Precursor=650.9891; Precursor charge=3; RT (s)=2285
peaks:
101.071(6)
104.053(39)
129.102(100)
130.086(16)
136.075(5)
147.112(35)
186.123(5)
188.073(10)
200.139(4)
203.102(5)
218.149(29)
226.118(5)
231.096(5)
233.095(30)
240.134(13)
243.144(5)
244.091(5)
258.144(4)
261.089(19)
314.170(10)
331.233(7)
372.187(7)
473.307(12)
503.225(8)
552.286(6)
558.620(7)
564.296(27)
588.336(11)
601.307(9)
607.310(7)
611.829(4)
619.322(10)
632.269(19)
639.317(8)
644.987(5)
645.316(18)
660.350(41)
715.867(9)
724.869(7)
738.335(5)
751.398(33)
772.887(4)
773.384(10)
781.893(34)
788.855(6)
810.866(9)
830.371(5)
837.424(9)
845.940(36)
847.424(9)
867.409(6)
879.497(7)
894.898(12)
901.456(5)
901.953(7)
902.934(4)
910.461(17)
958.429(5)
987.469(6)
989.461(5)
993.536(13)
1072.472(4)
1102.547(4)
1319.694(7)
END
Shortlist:
1. MEKNEPTQNKYDAALAK (prob. 0.99)
Modified residues: none; Molecular formula: C83H135N23O29S; Monoisotopic mass: 1949.9517 Da; Share of listed intensity explained: 85%; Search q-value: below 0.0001; From protein: Deoxyribose-phosphate aldolase (deoC, A0A6N2WX37); Measured neutral mass: 1949.945 Da; Order taken from the database: none
Assigned peaks:
Imm-Q	101.071
Imm-M	104.053
y1-H2O	129.102
y1-NH3	130.086
Imm-Y	136.075
y1	147.112
y2-H2O	200.139
y2	218.149
a2	233.095
internal-EK-H2O	240.134
internal-KN	243.144
internal-NE	244.091
internal-EK	258.144
b2	261.089
y3	331.233
internal-EKN	372.187
y5	473.307
b4	503.225
y15+++	564.296
y6	588.336
y16+++	607.310
y11++	611.829
b5	632.269
precursor-H2O+++	644.987
precursor-NH3+++	645.316
y12++	660.350
y13-H2O++	715.867
y13++	724.869
y7	751.398
y14-H2O++	772.887
y14-NH3++	773.384
y14++	781.893
b14++	810.866
b7	830.371
y15-NH3++	837.424
y15++	845.940
b15++	867.409
y8	879.497
y16-H2O++	901.456
y16-NH3++	901.953
b16++	902.934
y16++	910.461
b8	958.429
y9	993.536
b9	1072.472
y12	1319.694

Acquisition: The digestion used trypsin. Data were collected with HCD fragmentation on Orbitrap Exploris 480.